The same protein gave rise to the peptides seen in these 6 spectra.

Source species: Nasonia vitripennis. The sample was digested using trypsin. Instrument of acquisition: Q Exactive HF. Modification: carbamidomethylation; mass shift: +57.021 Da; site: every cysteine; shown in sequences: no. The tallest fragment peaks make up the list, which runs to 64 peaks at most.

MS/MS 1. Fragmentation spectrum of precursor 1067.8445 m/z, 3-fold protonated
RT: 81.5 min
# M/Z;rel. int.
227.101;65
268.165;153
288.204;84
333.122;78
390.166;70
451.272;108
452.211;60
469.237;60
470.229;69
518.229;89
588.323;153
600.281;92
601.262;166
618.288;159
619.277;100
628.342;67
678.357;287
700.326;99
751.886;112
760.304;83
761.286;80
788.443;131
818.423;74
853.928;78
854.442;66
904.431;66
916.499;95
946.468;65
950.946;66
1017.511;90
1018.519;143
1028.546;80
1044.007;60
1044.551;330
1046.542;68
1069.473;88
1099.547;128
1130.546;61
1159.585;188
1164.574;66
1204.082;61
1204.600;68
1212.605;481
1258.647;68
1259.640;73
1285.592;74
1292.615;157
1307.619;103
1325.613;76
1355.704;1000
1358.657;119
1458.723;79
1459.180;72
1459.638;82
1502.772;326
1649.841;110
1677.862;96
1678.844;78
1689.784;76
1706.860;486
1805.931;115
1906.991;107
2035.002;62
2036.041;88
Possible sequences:
1. ATISNMCPEYGATVGFFPVDQQSLHYLR [99%]
Fragment matches: {"y(11)": 1355.704, "y(14)": 1706.860, "y(21)++": 1212.605, "y(8)": 1044.551, "y(12)": 1502.772, "y(11)++": 678.357, "y(9)": 1159.585, "b(6)-NH3": 601.262, "b(6)": 618.288, "y(22)++": 1292.615, "y(4)": 588.323, "b(3)-H2O": 268.165, "y(6)": 788.443, "y(19)++": 1099.547, "y(15)": 1805.931, "y(12)++": 751.886, "y(13)": 1649.841, "y(3)": 451.272, "y(16)": 1906.991, "y(7)": 916.499, "b(6)-H2O": 600.281, "y(2)": 288.204, "b(7)-H2O": 760.304, "b(7)-NH3": 761.286, "y(14)++": 853.928, "internal SNM": 333.122, "y(10) isotope": 1259.640, "internal PEY": 390.166, "b(5)-NH3": 470.229, "y(10)": 1258.647, "internal PE": 227.101, "y(18)": 2035.002, "y(21)-NH3++": 1204.082, "b(5)-H2O": 469.237}

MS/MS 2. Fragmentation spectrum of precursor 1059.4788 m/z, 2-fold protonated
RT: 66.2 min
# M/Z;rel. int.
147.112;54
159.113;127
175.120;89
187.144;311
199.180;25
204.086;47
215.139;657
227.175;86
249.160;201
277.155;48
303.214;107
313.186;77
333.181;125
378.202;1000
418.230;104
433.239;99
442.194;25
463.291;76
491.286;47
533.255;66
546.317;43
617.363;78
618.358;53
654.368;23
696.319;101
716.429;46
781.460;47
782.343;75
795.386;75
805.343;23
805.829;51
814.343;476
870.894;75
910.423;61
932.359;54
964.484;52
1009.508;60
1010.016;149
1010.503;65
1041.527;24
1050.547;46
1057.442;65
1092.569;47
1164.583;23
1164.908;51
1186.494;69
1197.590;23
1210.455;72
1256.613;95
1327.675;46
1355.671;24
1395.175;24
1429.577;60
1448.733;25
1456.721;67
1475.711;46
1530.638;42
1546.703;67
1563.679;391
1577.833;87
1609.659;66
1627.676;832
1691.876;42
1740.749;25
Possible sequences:
1. TIYIPTNEEM[Oxidation]DVYDAAEK [99%]
Fragment matches: {"b(3)": 378.202, "y(14)": 1627.676, "b(2)": 215.139, "y(14)++": 814.343, "y(14)-CH4SO": 1563.679, "a(2)": 187.144, "internal IY-CO": 249.160, "y(4)": 418.230, "y(6)": 696.319, "a(4)": 463.291, "y(7)": 795.386, "y(14)-CH4SO++": 782.343, "y(10)": 1186.494, "y(14)-H2O": 1609.659, "y(5)": 533.255, "y(9)": 1057.442, "y(8)": 910.423, "y(12)": 1429.577, "y(1)": 147.112, "y(14)-NH3++": 805.829, "internal IY": 277.155, "b(4)": 491.286, "y(13)": 1530.638, "internal PTNE": 442.194, "y(15)": 1740.749, "y(14)-H2O++": 805.343}

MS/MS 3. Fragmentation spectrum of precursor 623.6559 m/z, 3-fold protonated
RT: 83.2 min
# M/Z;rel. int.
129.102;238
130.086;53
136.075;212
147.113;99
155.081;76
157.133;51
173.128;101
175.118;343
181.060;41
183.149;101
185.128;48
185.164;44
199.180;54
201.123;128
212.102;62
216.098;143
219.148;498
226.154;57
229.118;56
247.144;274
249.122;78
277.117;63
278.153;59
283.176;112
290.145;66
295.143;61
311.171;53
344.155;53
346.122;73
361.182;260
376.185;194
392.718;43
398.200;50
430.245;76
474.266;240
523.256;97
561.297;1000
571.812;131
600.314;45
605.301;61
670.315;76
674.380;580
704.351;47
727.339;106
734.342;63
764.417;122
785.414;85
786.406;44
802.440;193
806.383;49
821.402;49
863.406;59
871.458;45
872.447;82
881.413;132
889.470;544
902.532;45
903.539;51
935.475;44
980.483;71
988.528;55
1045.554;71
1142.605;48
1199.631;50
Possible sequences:
1. FVEFFGPGVSQLSIADR [99%]
Fragment matches: {"y(5)": 561.297, "y(6)": 674.380, "y(8)": 889.470, "a(2)": 219.148, "y(1)": 175.118, "b(2)": 247.144, "y(3)": 361.182, "y(4)": 474.266, "b(3)": 376.185, "y(7)": 802.440, "internal SQ": 216.098, "b(8)": 881.413, "y(11)++": 571.812, "internal LS": 201.123, "b(6)": 727.339, "internal LS-CO": 173.128, "b(4)": 523.256, "y(7)-NH3": 785.414, "y(8)-NH3": 872.447, "internal EF-CO": 249.122, "b(5)": 670.315, "internal GP": 155.081, "b(9)": 980.483, "y(10)": 1045.554, "y(2)": 290.145, "internal EF": 277.117, "internal GPG": 212.102, "internal FF": 295.143, "b(8)-H2O": 863.406, "internal VE": 229.118, "y(9)": 988.528, "y(3)-NH3": 344.155, "internal GPGV": 311.171, "internal IA-CO": 157.133, "y(12)": 1199.631, "b(7)-H2O": 806.383, "internal IA": 185.128, "y(11)": 1142.605, "y(12)++": 600.314, "y(8)-H2O": 871.458, "y(7)-H2O++": 392.718}

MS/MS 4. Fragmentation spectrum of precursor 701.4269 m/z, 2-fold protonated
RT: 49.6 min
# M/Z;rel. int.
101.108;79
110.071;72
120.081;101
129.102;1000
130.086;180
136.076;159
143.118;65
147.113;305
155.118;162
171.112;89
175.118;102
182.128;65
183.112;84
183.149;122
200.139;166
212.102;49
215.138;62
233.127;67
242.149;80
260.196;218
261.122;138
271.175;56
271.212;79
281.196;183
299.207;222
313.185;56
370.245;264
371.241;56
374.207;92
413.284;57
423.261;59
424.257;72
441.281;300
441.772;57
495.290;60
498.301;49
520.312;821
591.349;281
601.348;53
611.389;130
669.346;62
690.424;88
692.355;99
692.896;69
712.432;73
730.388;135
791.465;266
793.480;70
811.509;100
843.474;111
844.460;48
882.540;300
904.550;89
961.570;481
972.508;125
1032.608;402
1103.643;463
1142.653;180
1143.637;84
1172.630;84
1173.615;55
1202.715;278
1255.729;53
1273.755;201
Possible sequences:
1. KAVAAGLTVAPYIK [99%]
Fragment matches: {"y(1)-H2O": 129.102, "y(4)": 520.312, "y(9)": 961.570, "y(11)": 1103.643, "y(10)": 1032.608, "y(1)": 147.113, "b(5)": 441.281, "b(10)": 882.540, "y(5)": 591.349, "y(12)": 1202.715, "y(7)": 791.465, "b(4)": 370.245, "b(3)": 299.207, "y(2)": 260.196, "y(13)": 1273.755, "b(3)-H2O": 281.196, "b(12)": 1142.653, "y(1)-NH3": 130.086, "b(2)": 200.139, "imm. Y": 136.076, "internal PY": 261.122, "b(7)": 611.389, "b(9)": 811.509, "internal PYI": 374.207, "internal AV": 171.112, "y(8)": 904.550, "y(6)": 690.424, "b(2)-NH3": 183.112, "internal AVA": 242.149, "a(3)": 271.212, "a(1)": 101.108, "b(8)": 712.432, "b(5)-NH3": 424.257, "internal PY-CO": 233.127, "internal AV-CO": 143.118, "b(2)-H2O": 182.128, "internal LT": 215.138, "y(3)": 423.261, "b(10)++": 441.772, "a(5)": 413.284, "internal AVAA": 313.185, "b(13)": 1255.729, "b(6)": 498.301}

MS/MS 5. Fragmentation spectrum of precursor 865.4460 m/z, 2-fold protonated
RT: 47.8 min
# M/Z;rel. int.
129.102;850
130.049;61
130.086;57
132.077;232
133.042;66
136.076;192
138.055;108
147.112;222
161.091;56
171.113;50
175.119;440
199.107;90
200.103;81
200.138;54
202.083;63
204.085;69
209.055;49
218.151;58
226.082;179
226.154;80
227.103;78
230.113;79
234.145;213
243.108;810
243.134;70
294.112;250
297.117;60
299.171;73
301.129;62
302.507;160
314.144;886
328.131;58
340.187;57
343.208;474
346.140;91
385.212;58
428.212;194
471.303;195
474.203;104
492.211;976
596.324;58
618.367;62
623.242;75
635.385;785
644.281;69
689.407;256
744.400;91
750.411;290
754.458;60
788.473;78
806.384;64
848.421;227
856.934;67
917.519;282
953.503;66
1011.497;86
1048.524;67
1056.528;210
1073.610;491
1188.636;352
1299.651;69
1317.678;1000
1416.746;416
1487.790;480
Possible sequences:
1. NQAVEDGVEVAFKPAR [99%]
Fragment matches: {"y(12)": 1317.678, "b(3)": 314.144, "b(2)": 243.108, "y(10)": 1073.610, "y(14)": 1487.790, "y(3)": 343.208, "y(1)": 175.119, "y(13)": 1416.746, "y(11)": 1188.636, "y(8)": 917.519, "y(6)": 689.407, "y(4)": 471.303, "internal QAVE": 428.212, "b(2)-NH3": 226.082, "y(14)++": 744.400, "internal QA": 200.103, "internal KP": 226.154, "y(7)": 788.473, "internal QAV": 299.171, "precursor-NH3++": 856.934, "y(5)": 618.367, "b(3)-NH3": 297.117, "internal AV": 171.113}

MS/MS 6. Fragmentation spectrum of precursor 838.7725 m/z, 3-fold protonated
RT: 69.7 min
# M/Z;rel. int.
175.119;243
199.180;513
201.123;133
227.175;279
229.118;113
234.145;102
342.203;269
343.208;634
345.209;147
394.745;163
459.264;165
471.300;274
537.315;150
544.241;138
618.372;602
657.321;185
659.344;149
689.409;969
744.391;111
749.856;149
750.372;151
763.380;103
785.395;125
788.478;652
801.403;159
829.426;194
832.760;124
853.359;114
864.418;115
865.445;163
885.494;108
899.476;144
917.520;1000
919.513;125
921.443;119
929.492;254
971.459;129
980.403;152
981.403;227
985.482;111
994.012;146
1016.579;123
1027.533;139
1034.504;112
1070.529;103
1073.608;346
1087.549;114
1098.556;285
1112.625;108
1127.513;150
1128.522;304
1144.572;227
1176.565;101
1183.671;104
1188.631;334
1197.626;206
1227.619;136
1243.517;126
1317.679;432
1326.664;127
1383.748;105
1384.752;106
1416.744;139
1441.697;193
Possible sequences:
1. ILDWEKNQAVEDGVEVAFKPAR [99%]
Fragment matches: {"y(8)": 917.520, "y(6)": 689.409, "y(7)": 788.478, "y(3)": 343.208, "y(5)": 618.372, "a(2)": 199.180, "y(12)": 1317.679, "y(10)": 1073.608, "y(11)": 1188.631, "b(9)": 1098.556, "b(2)": 227.175, "y(4)": 471.300, "b(3)": 342.203, "y(17)++": 929.492, "y(1)": 175.119, "y(20)++": 1144.572, "b(10)": 1197.626, "b(12)": 1441.697, "b(5)": 657.321, "y(8)++": 459.264, "y(16)++": 865.445, "y(7)++": 394.745, "y(10)++": 537.315, "b(13)++": 749.856, "y(12)++": 659.344, "y(6)++": 345.209, "y(18)++": 994.012, "y(13)": 1416.744, "b(8)": 1027.533, "internal LDWE": 544.241, "internal LD-CO": 201.123, "b(11)": 1326.664, "precursor-H2O+++": 832.760, "y(9)": 1016.579, "internal LD": 229.118, "y(14)++": 744.391, "y(20)+++": 763.380}

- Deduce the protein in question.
  Cytoplasmic aconitate hydratase (A0A7M7TAC9).

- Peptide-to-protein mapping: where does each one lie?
  ILDWEKNQAVEDGVEVAFKPAR (64-85), NQAVEDGVEVAFKPAR (70-85), FVEFFGPGVSQLSIADR (280-296), ATISNMCPEYGATVGFFPVDQQSLHYLR (297-324), KAVAAGLTVAPYIK (458-471), TIYIPTNEEMDVYDAAEK (744-761).

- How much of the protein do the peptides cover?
  A total of 99 of 891 residues (11%).